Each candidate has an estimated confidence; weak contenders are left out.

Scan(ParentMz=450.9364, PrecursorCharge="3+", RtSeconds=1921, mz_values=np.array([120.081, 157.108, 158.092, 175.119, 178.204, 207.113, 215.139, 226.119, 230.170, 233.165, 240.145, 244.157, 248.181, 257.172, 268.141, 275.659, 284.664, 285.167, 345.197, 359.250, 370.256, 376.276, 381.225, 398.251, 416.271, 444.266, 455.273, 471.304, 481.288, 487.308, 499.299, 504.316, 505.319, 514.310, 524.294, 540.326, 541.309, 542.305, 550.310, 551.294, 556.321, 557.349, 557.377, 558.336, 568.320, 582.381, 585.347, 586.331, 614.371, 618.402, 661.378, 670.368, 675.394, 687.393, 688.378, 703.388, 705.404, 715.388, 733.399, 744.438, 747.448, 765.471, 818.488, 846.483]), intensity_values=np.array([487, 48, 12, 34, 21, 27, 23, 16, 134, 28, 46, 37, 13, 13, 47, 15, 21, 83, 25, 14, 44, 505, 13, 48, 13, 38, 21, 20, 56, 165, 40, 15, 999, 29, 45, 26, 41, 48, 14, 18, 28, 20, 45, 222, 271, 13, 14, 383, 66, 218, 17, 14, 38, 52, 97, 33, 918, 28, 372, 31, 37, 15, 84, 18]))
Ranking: {"RQLTSFIEK(tmt)": "99%"}
Formula: C58[13C]4H104N15[15N]O17; Calculated mass: 1349.7870 Da; Cleavages seen: 7 of 8; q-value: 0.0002; From protein: Vitamin D-binding protein (Gc, P21614); Position in protein: 394-402; Organism: Mus musculus; Order not shown by the fragments: R1-Q2
What each peak is: Imm-F = 120.081 | int LT = 215.139 | tag ion = 230.170 | y2-H2O++ = 244.157 | a2+ = 257.172 | b2-NH3+ = 268.141 | b5-H2O++ = 284.664 | b2+ = 285.167 | y1-NH3+ = 359.250 | a3+ = 370.256 | y1+ = 376.276 | b3-NH3+ = 381.225 | b3+ = 398.251 | a4+ = 471.304 | b4-H2O+ = 481.288 | y2-H2O+ = 487.308 | b4+ = 499.299 | y2+ = 505.319 | a5+ = 558.336 | b5-H2O+ = 568.320 | b5+ = 586.331 | y3+ = 618.402 | a6+ = 705.404 | b6-H2O+ = 715.388 | b6+ = 733.399 | y4+ = 765.471 | a7+ = 818.488 | b7+ = 846.483

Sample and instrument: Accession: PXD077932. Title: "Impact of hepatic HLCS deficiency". The sample analysed here came from Mus musculus. Experimental condition: run type: fraction series; material: liver; genotype: Hlcs floxed; time: 24 h fasted; tmt mix: eGFP-injected control and iCre-injected Hlcs liver knockout; fraction: 2. Enzyme used for proteolysis: trypsin. MS instrument: Orbitrap Fusion Lumos | fragmentation: HCD.